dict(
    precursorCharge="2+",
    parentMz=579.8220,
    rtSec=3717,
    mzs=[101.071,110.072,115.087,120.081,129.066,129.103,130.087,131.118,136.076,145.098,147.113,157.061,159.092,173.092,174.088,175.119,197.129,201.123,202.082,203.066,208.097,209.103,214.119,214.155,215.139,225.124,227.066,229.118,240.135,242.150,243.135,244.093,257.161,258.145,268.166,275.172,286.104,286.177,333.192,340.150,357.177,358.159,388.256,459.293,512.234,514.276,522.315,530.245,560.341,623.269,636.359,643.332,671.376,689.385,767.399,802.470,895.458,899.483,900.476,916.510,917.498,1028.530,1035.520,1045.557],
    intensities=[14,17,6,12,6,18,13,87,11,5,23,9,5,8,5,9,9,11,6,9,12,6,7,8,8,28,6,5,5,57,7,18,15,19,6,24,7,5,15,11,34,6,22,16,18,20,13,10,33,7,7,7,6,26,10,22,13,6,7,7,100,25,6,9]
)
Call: LQDLQ(+0.98)TALQK
Conf.: high
Modified residues: deamidation on Q5
Error: +0.2 ppm
Matched intensity: 65%
Protein match: Keratin, type II cytoskeletal 2 oral (KRT76, Q01546)
Protein positions: 447-456
Species: Homo sapiens
Order not shown by the fragments: none
Matched peaks:
mz,ion
147.11,y_1
275.17,y_2
388.26,y_3
459.29,y_4
560.34,y_5
689.39,y_6
802.47,y_7
917.50,y_8
1045.56,y_9
242.15,b_2
357.18,b_3
129.10,y_1-H2O
130.09,y_1-NH3
257.16,y_2-H2O
258.15,y_2-NH3
671.38,y_6-H2O
899.48,y_8-H2O
900.48,y_8-NH3
1028.53,y_9-NH3
514.28,y_9-H2O++
225.12,b_2-NH3
340.15,b_3-NH3
214.16,a_2
145.10,int. TA-CO
173.09,int. TA
201.12,int. DL-CO
215.14,int. LQ(+0.98)-CO
229.12,int. DL
243.14,int. LQ(+0.98)
244.09,int. QD
268.17,int. TAL-H2O
286.18,int. TAL
358.16,int. DLQ(+0.98)
101.07,imm Q

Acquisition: Sample origin: Homo sapiens. Recorded for this sample: material: saliva; clinical group: healthy; fraction: 2. Digestion enzyme: trypsin. Peptide fragmentation: HCD.